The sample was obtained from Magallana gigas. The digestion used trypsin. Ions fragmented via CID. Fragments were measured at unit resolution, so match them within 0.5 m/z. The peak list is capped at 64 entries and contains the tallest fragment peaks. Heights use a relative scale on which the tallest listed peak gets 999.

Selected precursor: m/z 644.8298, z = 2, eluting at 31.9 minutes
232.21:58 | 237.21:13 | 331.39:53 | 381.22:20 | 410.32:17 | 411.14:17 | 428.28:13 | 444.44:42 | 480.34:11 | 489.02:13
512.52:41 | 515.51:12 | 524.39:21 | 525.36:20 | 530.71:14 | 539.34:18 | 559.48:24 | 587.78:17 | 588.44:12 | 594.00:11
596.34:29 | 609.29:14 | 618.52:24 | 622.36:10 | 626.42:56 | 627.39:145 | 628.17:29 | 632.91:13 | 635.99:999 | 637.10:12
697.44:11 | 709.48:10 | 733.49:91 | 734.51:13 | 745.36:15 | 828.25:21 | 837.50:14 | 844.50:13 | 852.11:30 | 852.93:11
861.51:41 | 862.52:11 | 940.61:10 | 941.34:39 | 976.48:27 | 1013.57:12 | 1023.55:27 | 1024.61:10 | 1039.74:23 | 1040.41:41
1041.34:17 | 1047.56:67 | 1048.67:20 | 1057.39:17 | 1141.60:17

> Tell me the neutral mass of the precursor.
1287.645 Da, found by subtracting 1.00728 from the m/z and multiplying the difference by 2.

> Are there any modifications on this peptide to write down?
None.

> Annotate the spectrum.
m/z 232.21: y2
m/z 331.39: y3
m/z 444.44: y4
m/z 559.48: y5
m/z 733.49: y7
m/z 861.51: y8
m/z 976.48: y9
m/z 1047.56: y10
m/z 524.39: y10++
m/z 626.42: b6-NH3
m/z 635.99: precursor-H2O++
m/z 734.51: y7 13C
m/z 862.52: y8 13C
m/z 1048.67: y10 13C

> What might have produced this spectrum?
QIADQSSDIVGR - very strong, 99%

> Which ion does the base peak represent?
The peak at m/z 635.99 is precursor-H2O++: the whole peptide after loss of water.

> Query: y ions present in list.
y2, y3, y4, y5, y7, y8, y9 and y10.

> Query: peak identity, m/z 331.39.
That's y3 at m/z 331.39, in other words the last 3 residues (VGR), charge 1+.